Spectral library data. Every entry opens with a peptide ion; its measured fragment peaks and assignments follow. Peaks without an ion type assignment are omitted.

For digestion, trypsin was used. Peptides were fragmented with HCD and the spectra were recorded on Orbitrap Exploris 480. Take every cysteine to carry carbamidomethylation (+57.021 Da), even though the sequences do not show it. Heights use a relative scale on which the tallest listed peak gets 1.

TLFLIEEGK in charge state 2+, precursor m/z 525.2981
120.081;0.28 <immonium F>
129.102;0.15 <y(1)-H2O>
130.086;0.05 <y(1)-NH3>
147.113;0.10 <y(1)>
186.123;0.02 <y(2)-H2O>
187.108;0.02 <y(2)-NH3>
187.144;1.00 <a(2)>
197.129;0.03 <b(2)-H2O>
199.181;0.03 <int(LI-CO)>
204.134;0.14 <y(2)>
215.139;0.30 <b(2)>
227.176;0.03 <int(LI)>
231.098;0.02 <int(EE-CO)>
233.165;0.12 <int(LF-CO)>
241.082;0.02 <int(EE-H2O)>
243.134;0.06 <int(IE)>
259.093;0.07 <int(EE)>
261.160;0.12 <int(LF)>
315.166;0.08 <y(3)-H2O>
333.177;0.10 <y(3)>
354.166;0.02 <int(IEE-H2O)>
356.218;0.02 <int(LIE)>
362.207;0.06 <b(3)>
372.176;0.05 <int(IEE)>
374.243;0.02 <int(LFL)>
444.209;0.08 <y(4)-H2O>
462.220;0.16 <y(4)>
485.261;0.02 <int(LIEE)>
503.288;0.03 <int(FLIE)>
575.303;0.25 <y(5)>
688.387;0.19 <y(6)>
835.455;0.34 <y(7)>
ID confidence: 99%